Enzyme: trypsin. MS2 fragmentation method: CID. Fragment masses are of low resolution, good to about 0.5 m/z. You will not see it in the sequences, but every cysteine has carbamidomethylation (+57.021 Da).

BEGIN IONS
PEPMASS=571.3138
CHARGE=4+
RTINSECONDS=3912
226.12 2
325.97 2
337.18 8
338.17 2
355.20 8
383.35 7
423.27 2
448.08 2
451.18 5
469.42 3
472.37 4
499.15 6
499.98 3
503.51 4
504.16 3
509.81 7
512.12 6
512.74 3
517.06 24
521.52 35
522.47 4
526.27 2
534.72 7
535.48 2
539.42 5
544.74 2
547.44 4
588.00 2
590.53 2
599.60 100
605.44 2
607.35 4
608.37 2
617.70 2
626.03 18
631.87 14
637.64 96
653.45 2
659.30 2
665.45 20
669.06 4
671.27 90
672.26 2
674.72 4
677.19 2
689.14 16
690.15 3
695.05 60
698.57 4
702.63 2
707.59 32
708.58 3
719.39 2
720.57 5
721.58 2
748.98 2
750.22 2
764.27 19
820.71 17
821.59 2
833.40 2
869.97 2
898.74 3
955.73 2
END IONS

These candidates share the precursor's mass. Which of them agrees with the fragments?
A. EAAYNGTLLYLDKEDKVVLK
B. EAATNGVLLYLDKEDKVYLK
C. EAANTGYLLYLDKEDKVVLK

Best fit: B
For the b and y ions, the match counts are 6 for A, 22 for B and 9 for C.

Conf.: near certain
Peak identities:
355.20: b4-H2O
423.27: y3
517.06: b10(2+)
526.27: b6-H2O
599.60: y15(3+)
626.03: y10(2+)
637.64: y16(3+)
671.27: y17(3+)
695.05: b13(2+) or y18(3+)
707.59: y11(2+)
764.27: y12(2+)
820.71: y13(2+)
898.74: y15(2+)
955.73: y16(2+)